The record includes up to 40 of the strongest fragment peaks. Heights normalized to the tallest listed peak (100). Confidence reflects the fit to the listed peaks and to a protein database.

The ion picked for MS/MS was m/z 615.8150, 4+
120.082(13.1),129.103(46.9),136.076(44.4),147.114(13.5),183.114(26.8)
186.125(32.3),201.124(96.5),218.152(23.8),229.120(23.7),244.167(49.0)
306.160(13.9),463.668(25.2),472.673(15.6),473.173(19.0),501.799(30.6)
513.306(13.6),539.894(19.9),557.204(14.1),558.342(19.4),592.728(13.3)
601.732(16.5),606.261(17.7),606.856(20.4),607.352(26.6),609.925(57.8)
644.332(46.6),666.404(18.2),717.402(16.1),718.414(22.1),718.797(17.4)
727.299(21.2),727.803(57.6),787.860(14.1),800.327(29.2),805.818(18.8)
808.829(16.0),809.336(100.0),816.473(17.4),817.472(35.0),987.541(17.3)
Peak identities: 147.114 (y1), 218.152 (y2), 644.332 (y6), 129.103 (y1-H2O), 201.124 (y2-NH3), 136.076 (Y immonium)
Putative IDs:
1) VDLVAREVYGADGVDWAPEAEAK 0.60
Observed mass: 2459.231 Da

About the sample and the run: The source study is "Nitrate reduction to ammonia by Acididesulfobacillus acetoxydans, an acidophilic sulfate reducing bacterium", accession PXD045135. The sample was prepared from Acididesulfobacillus acetoxydans. Experimental condition: strain: DSM 29876; material: cells; medium: anoxic basal medium with glycerol and yeast extract; time: mid-exponential phase; treatment: sulfate as electron acceptor (20 mM sulfate). For digestion, trypsin was used. The instrument was Orbitrap Exploris 480, and the fragmentation method was HCD.